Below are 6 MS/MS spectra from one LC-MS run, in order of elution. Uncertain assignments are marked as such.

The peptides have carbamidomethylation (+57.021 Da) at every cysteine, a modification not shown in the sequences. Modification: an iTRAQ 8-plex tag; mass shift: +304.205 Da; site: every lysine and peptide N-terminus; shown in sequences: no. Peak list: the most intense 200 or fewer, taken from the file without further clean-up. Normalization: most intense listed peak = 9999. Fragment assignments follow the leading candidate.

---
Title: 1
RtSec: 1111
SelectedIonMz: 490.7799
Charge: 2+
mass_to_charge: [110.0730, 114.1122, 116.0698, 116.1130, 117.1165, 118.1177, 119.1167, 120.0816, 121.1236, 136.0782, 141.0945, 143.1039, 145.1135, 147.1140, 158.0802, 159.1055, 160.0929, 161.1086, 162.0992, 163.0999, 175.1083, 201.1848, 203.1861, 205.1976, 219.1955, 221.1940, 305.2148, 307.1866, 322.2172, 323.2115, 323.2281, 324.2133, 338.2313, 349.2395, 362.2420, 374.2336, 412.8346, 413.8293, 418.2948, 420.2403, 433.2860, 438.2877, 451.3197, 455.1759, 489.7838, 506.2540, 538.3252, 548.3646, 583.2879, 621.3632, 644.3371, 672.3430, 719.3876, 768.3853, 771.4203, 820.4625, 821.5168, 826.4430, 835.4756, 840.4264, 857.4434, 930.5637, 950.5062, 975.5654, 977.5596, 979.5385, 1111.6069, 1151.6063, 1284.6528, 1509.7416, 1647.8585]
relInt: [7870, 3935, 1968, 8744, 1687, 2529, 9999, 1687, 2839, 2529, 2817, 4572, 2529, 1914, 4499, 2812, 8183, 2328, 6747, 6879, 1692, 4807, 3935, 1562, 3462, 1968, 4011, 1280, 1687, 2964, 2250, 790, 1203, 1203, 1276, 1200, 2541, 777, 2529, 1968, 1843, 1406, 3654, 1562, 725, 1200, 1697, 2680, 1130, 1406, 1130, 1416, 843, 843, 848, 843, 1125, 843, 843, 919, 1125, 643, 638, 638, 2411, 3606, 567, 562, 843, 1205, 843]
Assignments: -
Putative peptide: unidentified
Neutral mass: 979.545 Da

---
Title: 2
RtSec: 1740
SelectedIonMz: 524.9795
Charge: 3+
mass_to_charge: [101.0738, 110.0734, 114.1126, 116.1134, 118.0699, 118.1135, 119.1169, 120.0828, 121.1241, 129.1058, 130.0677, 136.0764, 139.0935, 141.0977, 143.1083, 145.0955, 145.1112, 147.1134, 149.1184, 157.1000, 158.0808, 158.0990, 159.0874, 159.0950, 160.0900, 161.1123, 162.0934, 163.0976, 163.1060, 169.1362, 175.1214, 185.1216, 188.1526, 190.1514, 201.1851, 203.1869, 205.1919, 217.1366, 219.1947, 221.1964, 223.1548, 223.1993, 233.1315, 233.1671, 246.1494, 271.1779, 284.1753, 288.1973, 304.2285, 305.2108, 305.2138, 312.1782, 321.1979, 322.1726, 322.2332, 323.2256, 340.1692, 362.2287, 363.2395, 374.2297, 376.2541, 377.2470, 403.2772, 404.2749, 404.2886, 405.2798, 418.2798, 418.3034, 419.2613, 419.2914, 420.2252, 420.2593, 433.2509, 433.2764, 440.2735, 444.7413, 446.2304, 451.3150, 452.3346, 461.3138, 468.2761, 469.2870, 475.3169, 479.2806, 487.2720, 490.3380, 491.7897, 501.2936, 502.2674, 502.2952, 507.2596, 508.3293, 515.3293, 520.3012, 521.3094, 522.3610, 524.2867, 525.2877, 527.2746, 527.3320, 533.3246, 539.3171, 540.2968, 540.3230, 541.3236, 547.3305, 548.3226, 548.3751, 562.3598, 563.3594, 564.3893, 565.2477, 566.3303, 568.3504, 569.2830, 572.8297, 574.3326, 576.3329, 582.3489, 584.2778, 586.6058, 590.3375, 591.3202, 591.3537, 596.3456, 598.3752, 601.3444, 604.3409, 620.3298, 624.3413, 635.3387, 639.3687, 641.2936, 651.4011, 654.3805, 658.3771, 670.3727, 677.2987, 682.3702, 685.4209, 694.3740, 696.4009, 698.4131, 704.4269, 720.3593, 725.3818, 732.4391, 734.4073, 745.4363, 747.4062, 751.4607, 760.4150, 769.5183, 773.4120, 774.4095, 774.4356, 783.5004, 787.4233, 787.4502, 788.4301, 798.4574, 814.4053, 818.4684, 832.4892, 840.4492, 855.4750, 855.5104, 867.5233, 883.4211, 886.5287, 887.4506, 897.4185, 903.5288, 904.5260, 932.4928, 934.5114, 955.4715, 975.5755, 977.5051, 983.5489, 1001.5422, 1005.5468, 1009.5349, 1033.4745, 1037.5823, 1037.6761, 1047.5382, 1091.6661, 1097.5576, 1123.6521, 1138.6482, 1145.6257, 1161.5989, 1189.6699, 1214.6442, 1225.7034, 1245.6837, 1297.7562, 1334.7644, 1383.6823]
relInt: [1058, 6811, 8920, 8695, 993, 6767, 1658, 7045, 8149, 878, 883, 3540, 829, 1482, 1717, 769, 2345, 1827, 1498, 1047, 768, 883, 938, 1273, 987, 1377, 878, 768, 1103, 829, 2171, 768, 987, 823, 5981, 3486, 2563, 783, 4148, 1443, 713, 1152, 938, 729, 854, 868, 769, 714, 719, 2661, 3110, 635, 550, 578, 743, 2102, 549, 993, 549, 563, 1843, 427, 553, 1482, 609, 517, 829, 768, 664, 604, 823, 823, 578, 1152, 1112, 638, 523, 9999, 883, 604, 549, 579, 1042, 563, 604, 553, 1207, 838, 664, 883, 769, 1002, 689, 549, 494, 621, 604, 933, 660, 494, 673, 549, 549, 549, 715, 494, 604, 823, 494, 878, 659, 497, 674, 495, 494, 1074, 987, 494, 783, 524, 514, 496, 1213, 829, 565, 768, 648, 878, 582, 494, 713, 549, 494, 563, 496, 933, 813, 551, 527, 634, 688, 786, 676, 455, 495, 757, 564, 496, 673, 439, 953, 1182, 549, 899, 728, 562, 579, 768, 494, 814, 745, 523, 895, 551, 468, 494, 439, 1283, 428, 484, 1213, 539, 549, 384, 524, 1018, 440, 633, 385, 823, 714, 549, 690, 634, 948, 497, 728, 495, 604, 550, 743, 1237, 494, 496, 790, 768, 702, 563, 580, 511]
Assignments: -
Putative peptide: no confident match
Neutral mass: 1571.917 Da

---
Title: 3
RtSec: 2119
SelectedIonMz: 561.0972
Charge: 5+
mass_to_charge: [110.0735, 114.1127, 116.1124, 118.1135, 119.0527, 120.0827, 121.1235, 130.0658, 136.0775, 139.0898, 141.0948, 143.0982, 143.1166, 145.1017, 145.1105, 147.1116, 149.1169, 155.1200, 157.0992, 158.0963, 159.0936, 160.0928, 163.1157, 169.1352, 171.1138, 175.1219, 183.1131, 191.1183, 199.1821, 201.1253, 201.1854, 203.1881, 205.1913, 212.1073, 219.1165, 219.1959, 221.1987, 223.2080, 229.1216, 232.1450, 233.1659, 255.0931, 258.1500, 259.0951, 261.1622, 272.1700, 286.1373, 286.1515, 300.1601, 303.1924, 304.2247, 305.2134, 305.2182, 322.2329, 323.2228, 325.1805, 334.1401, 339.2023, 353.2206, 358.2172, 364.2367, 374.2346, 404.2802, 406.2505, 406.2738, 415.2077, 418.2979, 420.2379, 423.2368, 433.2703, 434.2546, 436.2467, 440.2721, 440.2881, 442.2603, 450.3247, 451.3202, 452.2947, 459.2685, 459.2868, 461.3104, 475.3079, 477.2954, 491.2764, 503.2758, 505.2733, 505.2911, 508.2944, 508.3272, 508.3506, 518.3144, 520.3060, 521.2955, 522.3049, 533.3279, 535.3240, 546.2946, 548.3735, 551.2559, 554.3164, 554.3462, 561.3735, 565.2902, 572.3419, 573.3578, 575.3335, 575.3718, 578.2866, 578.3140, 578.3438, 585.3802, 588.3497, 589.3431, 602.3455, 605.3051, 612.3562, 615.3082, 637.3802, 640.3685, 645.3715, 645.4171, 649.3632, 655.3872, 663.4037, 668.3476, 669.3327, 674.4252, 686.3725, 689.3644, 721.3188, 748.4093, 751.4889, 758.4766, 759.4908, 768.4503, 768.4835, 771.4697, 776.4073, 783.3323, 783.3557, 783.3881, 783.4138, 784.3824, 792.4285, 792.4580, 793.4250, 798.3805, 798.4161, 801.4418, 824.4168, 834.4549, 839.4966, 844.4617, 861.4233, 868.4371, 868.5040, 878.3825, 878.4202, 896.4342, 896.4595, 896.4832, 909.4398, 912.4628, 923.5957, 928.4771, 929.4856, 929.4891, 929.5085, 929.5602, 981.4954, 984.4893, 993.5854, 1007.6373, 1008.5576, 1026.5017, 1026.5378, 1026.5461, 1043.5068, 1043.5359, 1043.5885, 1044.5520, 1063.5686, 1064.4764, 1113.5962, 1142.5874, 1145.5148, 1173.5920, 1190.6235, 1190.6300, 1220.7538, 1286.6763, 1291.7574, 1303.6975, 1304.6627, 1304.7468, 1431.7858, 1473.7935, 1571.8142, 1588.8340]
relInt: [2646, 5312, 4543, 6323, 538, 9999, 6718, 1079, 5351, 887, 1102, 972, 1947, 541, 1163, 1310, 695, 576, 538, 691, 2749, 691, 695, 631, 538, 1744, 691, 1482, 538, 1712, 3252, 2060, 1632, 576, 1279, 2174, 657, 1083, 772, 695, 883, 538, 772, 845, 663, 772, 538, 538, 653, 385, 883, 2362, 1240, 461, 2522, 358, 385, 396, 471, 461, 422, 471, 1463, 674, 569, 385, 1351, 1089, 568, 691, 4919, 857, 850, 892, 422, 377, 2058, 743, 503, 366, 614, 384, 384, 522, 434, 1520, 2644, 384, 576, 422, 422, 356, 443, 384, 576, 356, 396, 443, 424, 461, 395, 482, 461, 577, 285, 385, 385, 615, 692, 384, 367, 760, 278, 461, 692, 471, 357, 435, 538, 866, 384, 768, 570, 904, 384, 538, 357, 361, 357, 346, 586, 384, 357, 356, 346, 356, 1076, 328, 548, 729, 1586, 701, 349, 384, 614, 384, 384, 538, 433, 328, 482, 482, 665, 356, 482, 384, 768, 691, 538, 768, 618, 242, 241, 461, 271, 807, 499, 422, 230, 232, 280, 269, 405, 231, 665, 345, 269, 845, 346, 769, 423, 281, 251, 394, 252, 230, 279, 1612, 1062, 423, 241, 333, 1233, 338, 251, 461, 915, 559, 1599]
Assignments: -
Putative peptide: no confident match
Neutral mass: 2800.450 Da

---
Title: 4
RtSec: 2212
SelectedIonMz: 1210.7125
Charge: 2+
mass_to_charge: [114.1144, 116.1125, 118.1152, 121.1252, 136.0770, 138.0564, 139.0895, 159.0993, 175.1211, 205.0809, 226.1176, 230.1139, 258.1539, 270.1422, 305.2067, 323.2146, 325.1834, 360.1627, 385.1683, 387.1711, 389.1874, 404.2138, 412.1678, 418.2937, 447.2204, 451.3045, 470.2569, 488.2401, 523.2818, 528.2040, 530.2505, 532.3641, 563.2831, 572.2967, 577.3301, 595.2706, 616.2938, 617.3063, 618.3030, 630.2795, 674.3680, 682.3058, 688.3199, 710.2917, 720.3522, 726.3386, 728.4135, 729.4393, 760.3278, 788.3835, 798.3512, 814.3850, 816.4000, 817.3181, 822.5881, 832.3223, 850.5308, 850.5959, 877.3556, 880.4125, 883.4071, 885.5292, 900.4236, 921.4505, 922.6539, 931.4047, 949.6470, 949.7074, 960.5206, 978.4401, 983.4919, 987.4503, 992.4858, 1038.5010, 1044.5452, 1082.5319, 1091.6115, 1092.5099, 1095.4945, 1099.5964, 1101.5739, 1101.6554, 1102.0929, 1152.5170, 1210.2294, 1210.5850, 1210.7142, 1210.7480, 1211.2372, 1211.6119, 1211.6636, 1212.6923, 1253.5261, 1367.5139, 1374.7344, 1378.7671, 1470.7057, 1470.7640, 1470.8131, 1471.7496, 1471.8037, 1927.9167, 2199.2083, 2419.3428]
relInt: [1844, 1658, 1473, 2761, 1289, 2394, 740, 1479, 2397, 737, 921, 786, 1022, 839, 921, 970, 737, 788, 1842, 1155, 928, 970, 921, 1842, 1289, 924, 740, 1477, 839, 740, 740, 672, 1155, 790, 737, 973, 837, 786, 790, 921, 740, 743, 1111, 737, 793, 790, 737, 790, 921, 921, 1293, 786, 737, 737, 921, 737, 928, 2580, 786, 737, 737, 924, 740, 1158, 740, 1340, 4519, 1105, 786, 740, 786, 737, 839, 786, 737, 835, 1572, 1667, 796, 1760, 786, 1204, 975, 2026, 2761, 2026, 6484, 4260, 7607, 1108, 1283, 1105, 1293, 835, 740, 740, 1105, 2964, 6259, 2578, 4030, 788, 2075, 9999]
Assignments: -
Putative peptide: not identified
Neutral mass: 2419.410 Da

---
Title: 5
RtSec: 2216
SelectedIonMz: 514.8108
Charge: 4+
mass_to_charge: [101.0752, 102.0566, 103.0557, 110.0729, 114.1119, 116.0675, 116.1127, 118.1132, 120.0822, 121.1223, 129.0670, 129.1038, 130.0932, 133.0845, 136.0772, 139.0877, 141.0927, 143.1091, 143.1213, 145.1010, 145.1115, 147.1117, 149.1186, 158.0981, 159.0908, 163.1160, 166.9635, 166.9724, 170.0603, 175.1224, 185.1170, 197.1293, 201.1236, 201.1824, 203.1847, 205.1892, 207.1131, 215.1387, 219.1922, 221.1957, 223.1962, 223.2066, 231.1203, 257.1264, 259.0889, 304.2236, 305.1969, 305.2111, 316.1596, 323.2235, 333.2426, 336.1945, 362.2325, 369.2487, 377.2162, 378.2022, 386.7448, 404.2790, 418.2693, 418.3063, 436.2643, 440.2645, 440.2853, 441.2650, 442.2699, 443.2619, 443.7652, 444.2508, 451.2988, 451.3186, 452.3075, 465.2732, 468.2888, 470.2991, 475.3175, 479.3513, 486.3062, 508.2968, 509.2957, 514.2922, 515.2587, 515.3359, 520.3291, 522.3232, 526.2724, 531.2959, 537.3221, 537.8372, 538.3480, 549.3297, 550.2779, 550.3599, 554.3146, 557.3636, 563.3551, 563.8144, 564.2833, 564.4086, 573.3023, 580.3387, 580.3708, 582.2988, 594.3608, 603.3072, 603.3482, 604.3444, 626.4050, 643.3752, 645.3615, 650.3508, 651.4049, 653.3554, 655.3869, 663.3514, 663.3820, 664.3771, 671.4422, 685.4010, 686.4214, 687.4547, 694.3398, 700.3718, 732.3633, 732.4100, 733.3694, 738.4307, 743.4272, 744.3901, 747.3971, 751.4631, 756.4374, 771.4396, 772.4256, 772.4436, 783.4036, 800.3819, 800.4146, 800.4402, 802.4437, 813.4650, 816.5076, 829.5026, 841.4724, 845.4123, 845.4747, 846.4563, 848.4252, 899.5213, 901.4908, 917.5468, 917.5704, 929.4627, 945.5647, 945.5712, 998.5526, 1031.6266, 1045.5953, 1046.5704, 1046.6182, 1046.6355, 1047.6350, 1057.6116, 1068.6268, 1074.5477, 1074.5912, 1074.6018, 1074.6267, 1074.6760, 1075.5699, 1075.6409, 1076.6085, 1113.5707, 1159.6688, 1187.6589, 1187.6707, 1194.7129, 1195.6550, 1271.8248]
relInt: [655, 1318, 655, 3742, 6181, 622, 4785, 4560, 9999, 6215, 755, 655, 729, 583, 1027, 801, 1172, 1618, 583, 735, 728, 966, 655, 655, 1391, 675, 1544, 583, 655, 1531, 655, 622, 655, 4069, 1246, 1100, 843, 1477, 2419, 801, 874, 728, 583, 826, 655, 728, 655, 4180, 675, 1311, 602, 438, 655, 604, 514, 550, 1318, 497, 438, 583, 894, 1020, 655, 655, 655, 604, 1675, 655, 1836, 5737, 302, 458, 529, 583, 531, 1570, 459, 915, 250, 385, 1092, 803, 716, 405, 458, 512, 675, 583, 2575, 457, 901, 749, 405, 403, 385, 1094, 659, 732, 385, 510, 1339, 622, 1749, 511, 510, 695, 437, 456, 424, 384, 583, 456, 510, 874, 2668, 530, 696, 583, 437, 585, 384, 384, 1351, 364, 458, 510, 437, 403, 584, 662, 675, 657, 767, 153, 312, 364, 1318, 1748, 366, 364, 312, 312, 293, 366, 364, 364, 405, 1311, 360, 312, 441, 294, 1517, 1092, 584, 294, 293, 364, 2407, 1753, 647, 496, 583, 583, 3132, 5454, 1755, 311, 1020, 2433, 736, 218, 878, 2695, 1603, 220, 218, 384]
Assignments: -
Putative peptide: no confident match
Neutral mass: 2055.214 Da

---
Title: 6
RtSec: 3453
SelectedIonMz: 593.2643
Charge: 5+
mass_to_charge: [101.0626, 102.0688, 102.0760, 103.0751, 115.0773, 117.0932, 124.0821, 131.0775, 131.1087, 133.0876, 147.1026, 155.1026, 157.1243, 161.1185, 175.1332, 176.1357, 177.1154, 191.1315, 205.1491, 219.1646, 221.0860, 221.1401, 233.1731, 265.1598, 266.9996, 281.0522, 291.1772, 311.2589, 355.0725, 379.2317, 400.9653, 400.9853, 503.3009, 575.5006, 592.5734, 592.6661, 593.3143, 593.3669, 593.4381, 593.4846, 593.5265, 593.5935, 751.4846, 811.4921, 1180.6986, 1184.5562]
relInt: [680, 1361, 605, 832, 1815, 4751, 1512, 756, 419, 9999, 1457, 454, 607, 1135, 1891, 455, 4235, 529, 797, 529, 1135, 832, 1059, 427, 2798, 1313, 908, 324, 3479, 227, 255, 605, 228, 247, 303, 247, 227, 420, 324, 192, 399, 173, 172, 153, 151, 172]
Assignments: -
Putative peptide: no confident match
Neutral mass: 2961.285 Da

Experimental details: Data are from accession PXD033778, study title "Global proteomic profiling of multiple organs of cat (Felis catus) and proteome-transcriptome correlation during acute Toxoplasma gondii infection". Organism(s): Felis catus. Recorded for this sample: time: 7 days post-infection. The proteins underwent trypsin digestion. The instrument was TripleTOF 5600.